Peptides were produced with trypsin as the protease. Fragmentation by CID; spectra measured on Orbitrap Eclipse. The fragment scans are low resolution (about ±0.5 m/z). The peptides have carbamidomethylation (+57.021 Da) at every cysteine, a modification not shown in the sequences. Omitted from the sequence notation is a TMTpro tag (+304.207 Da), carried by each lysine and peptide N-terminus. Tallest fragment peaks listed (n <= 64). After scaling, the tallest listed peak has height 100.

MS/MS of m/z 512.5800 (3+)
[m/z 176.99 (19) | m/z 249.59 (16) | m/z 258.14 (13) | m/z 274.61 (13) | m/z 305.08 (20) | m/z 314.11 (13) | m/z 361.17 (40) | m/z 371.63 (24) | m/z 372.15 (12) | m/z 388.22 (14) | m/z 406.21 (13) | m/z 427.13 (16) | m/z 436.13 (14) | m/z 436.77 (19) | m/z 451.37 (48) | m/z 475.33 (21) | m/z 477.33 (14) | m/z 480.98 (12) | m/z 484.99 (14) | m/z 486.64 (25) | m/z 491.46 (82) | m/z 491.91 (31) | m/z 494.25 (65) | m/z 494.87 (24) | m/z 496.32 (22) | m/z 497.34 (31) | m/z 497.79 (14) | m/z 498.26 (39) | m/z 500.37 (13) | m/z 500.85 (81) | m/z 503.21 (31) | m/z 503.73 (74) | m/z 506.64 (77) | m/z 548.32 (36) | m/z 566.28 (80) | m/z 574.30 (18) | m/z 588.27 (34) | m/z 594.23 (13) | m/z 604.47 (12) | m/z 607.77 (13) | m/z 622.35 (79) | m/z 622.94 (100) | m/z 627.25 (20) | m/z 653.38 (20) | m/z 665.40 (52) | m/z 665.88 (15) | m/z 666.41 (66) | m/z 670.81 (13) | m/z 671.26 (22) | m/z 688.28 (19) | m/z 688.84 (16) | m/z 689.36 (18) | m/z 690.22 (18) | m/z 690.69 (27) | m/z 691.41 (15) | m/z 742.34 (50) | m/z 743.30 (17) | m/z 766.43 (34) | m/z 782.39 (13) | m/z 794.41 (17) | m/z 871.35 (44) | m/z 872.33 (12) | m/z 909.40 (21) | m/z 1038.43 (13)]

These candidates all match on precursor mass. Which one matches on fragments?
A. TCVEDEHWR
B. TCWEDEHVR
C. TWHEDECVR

A, peptide TCVEDEHWR.

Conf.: 99%
Assignments: 249.59 is y3++, 314.11 is y4++, 361.17 is y2, 371.63 is y5++, 406.21 is b1, 436.13 is y6++, 498.26 is y3, 506.64 is prec-H2O+++, 548.32 is b2-H2O, 566.28 is b2, 588.27 is b7++, 627.25 is y4, 665.40 is b3, 742.34 is y5, 743.30 is y5 M+1, 794.41 is b4, 871.35 is y6, 872.33 is y6 M+1, 909.40 is b5, 1038.43 is b6